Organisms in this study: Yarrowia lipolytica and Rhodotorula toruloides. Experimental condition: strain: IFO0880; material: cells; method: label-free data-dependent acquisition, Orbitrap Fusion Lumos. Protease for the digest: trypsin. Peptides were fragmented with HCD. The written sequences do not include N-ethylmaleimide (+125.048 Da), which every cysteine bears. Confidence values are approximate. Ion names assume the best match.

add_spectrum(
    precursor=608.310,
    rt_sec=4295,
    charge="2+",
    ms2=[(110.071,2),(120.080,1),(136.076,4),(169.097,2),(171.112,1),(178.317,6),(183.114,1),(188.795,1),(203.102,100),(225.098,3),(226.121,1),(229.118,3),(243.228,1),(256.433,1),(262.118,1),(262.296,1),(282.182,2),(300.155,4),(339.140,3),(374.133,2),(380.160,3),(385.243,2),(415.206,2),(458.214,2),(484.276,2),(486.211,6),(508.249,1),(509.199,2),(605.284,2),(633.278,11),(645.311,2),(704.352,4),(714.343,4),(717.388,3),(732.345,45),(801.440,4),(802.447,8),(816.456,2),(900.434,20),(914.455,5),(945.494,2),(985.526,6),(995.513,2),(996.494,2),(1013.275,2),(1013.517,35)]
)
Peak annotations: [(203.102, "y2 +PS"), (484.276, "y5 +PAI"), (225.098, "b2 +SH"), (339.140, "b3 +N"), (486.211, "b4 +F"), (633.278, "b5 +F"), (732.345, "b6 +V"), (415.206, "b7(2+) +P"), (900.434, "b8 +A"), (1013.517, "b9 +I"), (714.343, "b6-H2O"), (995.513, "b9-H2O"), (996.494, "b9-NH3"), (458.214, "a4"), (605.284, "a5"), (704.352, "a6"), (985.526, "a9"), (169.097, "internal PA"), (262.118, "internal NF"), (282.182, "internal PAI"), (110.071, "immonium H"), (120.080, "immonium F")]
Interpretation: SHNFFVPAIPS (99%)
PTMs: none; Elemental formula: C58H82N14O15; Matched intensity: 80%; Cleavages seen: 8 of 10; Termini: one end was not made by the enzyme